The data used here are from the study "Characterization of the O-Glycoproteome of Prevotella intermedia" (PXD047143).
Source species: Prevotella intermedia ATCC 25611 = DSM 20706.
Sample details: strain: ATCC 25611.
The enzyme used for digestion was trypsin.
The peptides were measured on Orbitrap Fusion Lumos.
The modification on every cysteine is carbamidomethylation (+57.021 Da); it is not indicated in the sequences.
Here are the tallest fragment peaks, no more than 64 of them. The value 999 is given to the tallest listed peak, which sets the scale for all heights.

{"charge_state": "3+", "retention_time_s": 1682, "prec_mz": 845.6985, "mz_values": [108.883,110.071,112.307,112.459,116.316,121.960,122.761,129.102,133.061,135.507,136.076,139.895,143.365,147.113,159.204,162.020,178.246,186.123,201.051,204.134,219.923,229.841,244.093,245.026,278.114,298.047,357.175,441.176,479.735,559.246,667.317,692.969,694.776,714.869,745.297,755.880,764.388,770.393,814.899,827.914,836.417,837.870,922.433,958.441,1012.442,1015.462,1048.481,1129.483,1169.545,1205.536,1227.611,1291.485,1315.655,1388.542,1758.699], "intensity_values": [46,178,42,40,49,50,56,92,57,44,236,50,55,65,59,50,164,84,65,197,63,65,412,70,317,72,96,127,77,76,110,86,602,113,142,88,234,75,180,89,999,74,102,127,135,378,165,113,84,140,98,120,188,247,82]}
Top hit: YNYAGGHSGTANHW[Trp->Kynurenin]GGAYGGSFGSR, probability 0.40; other, probability 0.60
Peak identities: 667.317 y7 | 958.441 y10 | 1015.462 y11 | 1205.536 y12 | 1012.442 y21^2 | 1129.483 y23^2 | 278.114 b2 | 441.176 b3 | 110.071 immonium H | 136.076 immonium Y